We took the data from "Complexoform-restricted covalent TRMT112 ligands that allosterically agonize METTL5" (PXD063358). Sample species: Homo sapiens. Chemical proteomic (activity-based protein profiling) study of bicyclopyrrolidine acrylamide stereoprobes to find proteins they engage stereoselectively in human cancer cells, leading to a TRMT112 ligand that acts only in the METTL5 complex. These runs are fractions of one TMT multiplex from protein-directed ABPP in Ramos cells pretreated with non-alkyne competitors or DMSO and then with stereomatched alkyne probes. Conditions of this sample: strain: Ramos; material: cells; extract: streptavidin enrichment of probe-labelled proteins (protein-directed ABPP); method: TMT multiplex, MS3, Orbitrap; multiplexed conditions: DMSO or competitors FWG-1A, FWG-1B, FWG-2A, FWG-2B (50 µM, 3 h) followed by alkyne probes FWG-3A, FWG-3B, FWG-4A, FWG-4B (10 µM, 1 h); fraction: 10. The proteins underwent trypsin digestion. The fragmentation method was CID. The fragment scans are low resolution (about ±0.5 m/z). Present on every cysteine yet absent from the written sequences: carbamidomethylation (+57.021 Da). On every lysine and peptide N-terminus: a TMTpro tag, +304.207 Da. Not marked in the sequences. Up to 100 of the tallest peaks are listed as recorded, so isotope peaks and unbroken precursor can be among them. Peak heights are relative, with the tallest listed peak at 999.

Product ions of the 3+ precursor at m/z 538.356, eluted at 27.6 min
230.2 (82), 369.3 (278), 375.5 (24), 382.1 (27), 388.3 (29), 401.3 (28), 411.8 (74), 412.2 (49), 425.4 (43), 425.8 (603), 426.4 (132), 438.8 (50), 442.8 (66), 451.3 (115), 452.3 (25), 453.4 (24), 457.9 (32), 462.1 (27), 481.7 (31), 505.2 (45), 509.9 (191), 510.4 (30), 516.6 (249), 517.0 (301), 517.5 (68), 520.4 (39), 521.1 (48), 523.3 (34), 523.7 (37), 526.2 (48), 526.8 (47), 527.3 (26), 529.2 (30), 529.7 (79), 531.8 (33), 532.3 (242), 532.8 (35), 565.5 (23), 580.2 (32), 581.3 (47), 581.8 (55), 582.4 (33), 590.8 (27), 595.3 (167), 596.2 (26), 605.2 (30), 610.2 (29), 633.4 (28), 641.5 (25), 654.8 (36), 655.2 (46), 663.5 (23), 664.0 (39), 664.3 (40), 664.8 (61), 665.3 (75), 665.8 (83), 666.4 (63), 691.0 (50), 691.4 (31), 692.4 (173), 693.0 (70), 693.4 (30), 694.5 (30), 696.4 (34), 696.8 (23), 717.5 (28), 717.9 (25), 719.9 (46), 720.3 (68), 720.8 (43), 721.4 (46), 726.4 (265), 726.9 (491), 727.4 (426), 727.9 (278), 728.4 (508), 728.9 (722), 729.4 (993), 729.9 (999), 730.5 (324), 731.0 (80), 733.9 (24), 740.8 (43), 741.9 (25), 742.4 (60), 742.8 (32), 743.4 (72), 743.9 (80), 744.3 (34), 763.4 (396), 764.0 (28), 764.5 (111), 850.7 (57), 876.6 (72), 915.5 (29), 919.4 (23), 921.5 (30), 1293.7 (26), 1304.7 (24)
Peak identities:
ion	m/z
b2^2	425.8
y5	763.4
b1^2	369.3
parent-H2O^3	532.3
b4^2	509.9
y3	595.3
y1	451.3
y6	876.6
b2	850.7
y6^2	438.8
y3 iso1	596.2
y1 iso1	452.3
Best hit: KLPAGSK
Certainty: 0.95
Mods: only the fixed ones | Monoisotopic mass: 1612.0494 Da | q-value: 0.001 | Protein's organism: Homo sapiens | Stretches of unproven order: P3-A4, G5-S6